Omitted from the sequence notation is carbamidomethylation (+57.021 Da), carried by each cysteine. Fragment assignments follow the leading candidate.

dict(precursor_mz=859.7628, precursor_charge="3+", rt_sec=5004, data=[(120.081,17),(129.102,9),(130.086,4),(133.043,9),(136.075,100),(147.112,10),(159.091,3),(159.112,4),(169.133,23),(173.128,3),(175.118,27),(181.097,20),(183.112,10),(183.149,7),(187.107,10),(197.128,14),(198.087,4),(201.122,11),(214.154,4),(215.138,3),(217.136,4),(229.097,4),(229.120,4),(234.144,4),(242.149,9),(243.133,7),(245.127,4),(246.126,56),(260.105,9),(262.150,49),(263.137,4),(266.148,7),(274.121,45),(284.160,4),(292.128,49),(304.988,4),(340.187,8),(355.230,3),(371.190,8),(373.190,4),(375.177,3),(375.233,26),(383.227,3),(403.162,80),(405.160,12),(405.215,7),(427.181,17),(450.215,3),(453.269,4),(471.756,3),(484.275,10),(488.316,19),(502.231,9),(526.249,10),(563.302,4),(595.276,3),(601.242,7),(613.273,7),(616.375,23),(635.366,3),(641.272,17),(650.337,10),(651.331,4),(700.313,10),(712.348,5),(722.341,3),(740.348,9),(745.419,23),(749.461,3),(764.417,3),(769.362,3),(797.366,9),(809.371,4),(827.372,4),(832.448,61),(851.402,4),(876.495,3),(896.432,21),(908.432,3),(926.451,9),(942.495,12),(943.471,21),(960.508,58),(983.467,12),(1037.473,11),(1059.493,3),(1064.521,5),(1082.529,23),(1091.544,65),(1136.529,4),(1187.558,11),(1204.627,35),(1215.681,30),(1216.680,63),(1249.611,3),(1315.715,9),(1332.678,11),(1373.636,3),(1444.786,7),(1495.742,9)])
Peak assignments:
175.118 y1 +R
262.150 y2 +S
375.233 y3 +L
488.316 y4 +L
616.375 y5 +Q
745.419 y6 +E
832.448 y7 +S
960.508 y8 +Q
1091.544 y9 +M
1204.627 y10 +L
1332.678 y11 +Q
1495.742 y12 +Y
187.107 b2 +VS
284.160 b3 +P
383.227 b4 +V
613.273 b6 +N(+0.98)D
712.348 b7 +V
827.372 b8 +D
926.451 b9 +V
983.467 b10 +G
1082.529 b11 +V
1373.636 b13 +YQ
245.127 y2-17
942.495 y8-18
943.471 y8-17
471.756 y8-18(2+)
266.148 b3-18
595.276 b6-18
809.371 b8-18
908.432 b9-18
1064.521 b11-18
159.112 a2
355.230 a4
169.133 internal PV-28
173.128 internal LS-28
183.112 internal LS-18
197.128 internal PV
201.122 internal LS
214.154 internal QL-28
242.149 internal QL
260.105 internal MQ
263.137 internal VY
292.128 internal YQ
371.190 internal EQL
373.190 internal QLM
427.181 internal PVN(+0.98)D
484.275 internal EQLL
526.249 internal PVN(+0.98)DV
641.272 internal PVN(+0.98)DVD
136.075 Imm-Y
Likeliest peptide: VSPVN(+0.98)DVDVGVYQLMQSEQLLSR [very high, 98%]
Calculated mass: 2576.2792 Da
Precursor mass error: -4.9 ppm
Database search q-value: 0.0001
Protein: Charged multivesicular body protein 7 (Chmp7, Q8R1T1)
Measured neutral mass: 2576.267 Da
Order not fixed by the main ion series: V1-S2, N5-D6

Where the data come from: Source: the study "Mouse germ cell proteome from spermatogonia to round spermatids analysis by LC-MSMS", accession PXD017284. Source organism: Mus musculus. Lysis in urea/thiourea/SDS buffer, DTT reduction, IAM alkylation, trypsin digestion; high-pH reversed-phase fractionation into five fractions; Ultimate 3000 nanoLC with Q Exactive HF data-dependent MS/MS. Sample details: material: male germ cells; fraction: fraction 2. The peptides come from proteins digested with trypsin. Fragmentation: HCD; instrument: Q Exactive HF.